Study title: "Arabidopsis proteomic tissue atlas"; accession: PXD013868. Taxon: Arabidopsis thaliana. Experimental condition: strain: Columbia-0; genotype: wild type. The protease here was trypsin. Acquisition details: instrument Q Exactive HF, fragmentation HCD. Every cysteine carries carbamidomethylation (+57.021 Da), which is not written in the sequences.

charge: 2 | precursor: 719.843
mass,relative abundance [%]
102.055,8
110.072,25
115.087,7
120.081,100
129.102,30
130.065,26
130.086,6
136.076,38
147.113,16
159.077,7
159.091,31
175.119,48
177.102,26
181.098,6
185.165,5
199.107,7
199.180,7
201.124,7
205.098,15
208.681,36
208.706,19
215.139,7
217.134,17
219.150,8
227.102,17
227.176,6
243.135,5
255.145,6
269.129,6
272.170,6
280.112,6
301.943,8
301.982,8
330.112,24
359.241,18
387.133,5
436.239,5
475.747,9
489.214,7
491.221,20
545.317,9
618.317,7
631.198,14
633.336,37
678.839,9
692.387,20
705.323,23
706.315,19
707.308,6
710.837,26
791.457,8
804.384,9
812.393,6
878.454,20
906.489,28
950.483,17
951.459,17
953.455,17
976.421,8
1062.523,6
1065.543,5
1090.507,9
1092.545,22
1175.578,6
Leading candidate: QAM[+15.9949]GEDVFWAIR - 99%
PTMs: oxidation on M3 | Chemical formula: C64H95N17O19S | Calculated monoisotopic mass: 1437.6711 Da | Intensity explained: 36%
Annotation: 120.081: F immonium, 175.119: y1, 159.091: W immonium, 906.489: y7, 710.837: precursor-H2O++, 330.112: b3-NH3, 1092.545: y9, 692.387: y5, 359.241: y3, 631.198: b6-NH3, 545.317: y4, 791.457: y6, 102.055: E immonium, 1175.578: y10-CH4SO, 387.133: b4-NH3